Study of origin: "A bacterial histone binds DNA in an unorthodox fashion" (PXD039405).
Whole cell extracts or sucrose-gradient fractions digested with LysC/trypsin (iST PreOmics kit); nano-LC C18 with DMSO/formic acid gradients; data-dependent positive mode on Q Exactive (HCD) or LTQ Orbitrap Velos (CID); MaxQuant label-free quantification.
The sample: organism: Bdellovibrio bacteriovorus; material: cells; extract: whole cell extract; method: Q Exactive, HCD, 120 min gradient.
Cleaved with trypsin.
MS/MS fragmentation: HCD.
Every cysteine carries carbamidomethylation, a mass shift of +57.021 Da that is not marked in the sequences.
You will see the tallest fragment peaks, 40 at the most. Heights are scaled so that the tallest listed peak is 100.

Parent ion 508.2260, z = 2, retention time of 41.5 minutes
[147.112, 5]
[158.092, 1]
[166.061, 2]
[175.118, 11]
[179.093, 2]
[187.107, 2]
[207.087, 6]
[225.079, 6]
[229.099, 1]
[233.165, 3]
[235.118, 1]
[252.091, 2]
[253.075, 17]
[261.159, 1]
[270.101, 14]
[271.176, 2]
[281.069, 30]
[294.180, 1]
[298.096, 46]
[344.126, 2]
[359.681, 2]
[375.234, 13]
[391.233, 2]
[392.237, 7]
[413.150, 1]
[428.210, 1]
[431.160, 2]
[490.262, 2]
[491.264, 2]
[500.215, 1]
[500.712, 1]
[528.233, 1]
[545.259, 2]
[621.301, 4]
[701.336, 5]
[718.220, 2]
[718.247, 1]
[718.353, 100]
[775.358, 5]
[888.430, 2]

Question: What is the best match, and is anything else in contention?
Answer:
- CHPMDSIR | 99%

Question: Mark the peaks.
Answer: 175.118 [y1], 375.234 [y3], 490.262 [y4], 621.301 [y5], 718.353 [y6], 359.681 [y6(2+)], 428.210 [y7(2+)], 298.096 [b2], 158.092 [y1-NH3], 271.176 [y2-NH3], 270.101 [a2], 229.099 [PM internal], 235.118 [HP internal], 344.126 [PMD internal], 431.160 [PMDS internal]

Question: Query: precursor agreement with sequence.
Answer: Using the theoretical m/z of 508.2260, one obtains an error of -0.1 ppm.